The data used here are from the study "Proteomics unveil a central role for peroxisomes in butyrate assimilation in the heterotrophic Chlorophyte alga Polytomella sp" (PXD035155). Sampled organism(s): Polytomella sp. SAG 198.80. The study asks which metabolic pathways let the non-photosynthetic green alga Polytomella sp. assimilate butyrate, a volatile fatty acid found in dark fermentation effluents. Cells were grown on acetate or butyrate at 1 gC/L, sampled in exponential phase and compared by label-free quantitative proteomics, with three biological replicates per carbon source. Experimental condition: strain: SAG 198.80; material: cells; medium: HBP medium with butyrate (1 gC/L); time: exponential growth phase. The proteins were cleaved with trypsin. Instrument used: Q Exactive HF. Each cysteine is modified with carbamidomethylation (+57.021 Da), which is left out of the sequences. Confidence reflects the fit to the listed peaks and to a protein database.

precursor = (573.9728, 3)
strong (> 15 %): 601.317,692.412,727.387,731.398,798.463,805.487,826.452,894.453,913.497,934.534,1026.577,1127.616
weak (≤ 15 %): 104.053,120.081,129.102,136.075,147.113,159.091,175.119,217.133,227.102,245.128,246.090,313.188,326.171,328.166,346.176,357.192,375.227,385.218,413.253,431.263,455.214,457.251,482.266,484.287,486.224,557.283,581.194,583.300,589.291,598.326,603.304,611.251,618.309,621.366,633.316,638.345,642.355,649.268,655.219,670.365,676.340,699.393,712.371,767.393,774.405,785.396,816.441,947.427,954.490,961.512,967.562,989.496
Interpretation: RLDVWGVYLDQEVK
Confidence: almost certain
Modifications: none; Calculated monoisotopic mass: 1718.8992 Da; Neutral mass: 1718.897 Da
Marked peaks:
- 129.102: y1-H2O+
- 136.075: imm Y
- 147.113: y1+
- 159.091: imm W
- 357.192: y6-H2O++
- 375.227: y3+
- 385.218: b3+
- 484.287: b4+
- 618.309: y5+
- 670.365: b5+
- 699.393: a6+
- 727.387: b6+
- 731.398: y6+
- 798.463: a7+
- 826.452: b7+
- 894.453: y7+